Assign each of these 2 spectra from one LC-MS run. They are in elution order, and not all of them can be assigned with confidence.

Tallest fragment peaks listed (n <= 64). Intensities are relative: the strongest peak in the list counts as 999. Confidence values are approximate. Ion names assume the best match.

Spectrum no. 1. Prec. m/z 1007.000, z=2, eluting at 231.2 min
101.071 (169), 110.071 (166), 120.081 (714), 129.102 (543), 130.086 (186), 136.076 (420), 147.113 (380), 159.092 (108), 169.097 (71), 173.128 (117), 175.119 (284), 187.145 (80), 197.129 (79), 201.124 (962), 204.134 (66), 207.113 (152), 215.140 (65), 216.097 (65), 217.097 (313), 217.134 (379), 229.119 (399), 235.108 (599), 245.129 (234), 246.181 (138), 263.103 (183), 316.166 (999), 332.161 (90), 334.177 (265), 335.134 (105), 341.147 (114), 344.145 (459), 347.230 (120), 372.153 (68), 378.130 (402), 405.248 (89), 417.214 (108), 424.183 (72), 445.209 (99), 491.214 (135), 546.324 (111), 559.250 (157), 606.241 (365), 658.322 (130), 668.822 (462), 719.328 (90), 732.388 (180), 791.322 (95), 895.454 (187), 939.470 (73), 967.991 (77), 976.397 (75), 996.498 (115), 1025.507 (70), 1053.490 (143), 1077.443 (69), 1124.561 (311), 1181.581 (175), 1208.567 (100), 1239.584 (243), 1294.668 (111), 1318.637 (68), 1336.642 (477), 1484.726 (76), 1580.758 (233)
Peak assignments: 201.124: a2 | 120.081: imm F | 129.102: y1-18 | 344.145: b3 | 378.130: internal-DFD | 229.119: b2 | 147.113: y1 | 606.241: b5 | 130.086: y1-17 | 1181.581: y10 | 1053.490: y9 | 246.181: y2 | 491.214: b4 | 347.230: y3 | 1294.668: y11 | 719.328: b6
Possible identities:
#1 DIDFDIIKNDNDTFTVK 99%

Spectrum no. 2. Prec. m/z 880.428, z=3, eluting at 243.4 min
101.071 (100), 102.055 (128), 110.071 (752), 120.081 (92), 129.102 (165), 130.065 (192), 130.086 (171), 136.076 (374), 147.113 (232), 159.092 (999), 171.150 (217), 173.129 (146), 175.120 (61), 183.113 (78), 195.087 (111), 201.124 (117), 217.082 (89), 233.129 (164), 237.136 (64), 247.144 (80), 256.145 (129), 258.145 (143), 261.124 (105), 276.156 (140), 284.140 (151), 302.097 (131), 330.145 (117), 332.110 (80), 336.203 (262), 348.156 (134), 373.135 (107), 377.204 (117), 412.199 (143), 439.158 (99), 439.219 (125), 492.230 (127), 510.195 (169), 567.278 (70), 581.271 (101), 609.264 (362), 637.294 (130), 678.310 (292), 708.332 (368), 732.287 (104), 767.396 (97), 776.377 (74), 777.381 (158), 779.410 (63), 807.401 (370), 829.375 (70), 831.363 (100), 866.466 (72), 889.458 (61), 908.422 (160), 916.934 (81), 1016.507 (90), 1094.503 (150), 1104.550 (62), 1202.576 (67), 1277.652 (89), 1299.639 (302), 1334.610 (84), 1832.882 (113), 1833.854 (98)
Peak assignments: -
Possible identities: no confident match

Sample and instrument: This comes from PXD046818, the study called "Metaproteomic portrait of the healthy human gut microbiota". The sample: organism: human gut metagenome; material: feces; clinical group: healthy. Proteins were cut into peptides with trypsin. These are HCD spectra acquired on orbitrap.